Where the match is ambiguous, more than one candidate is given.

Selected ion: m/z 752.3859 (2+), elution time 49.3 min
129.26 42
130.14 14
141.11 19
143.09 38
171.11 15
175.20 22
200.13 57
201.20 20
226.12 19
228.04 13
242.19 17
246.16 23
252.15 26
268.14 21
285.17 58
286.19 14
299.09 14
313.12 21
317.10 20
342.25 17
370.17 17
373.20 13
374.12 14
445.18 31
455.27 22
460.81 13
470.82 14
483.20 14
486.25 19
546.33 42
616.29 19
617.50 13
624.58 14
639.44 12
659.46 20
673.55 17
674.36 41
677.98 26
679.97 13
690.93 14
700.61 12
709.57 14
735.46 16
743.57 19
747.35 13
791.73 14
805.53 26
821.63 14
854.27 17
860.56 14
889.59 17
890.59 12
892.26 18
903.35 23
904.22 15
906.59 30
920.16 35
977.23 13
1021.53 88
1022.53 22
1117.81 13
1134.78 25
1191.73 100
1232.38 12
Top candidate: AAGIGLDTMQTGAAAR (prob. 0.99)
PTMs: none | Molecular formula: C61H106N20O22S | Precursor error: +4.1 ppm | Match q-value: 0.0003 | Neutral mass: 1502.757 Da | Stretches of unproven order: G12-A13
Matched peaks:
129.26 42 ?
130.14 14 ?
141.11 19 ?
143.09 38 b2
171.11 15 ?
175.20 22 y1
200.13 57 b3
201.20 20 ?
226.12 19 ?
228.04 13 ?
242.19 17 ?
246.16 23 y2
252.15 26 ?
268.14 21 ?
285.17 58 a4
286.19 14 ?
299.09 14 ?
313.12 21 b4
317.10 20 y3
342.25 17 a5
370.17 17 b5
373.20 13 ?
374.12 14 ?
445.18 31 y5
455.27 22 a6
460.81 13 ?
470.82 14 ?
483.20 14 b6
486.25 19 ?
546.33 42 y6
616.29 19 ?
617.50 13 ?
624.58 14 ?
639.44 12 ?
659.46 20 ?
673.55 17 ?
674.36 41 y7
677.98 26 ?
679.97 13 ?
690.93 14 ?
700.61 12 ?
709.57 14 ?
735.46 16 ?
743.57 19 precursor-H2O++
747.35 13 ?
791.73 14 ?
805.53 26 y8
821.63 14 ?
854.27 17 ?
860.56 14 ?
889.59 17 ?
890.59 12 ?
892.26 18 ?
903.35 23 ?
904.22 15 ?
906.59 30 y9
920.16 35 ?
977.23 13 ?
1021.53 88 y10
1022.53 22 y10 isotope
1117.81 13 ?
1134.78 25 y11
1191.73 100 y12
1232.38 12 ?

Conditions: Material from Methylorubrum extorquens PA1 was analysed. The sample: strain: PA1; material: bacterial cells. The peptides come from proteins digested with trypsin. MS2 spectra: HCD, acquired on Orbitrap Fusion. Low-resolution MS/MS; allow 0.5 m/z on fragment masses.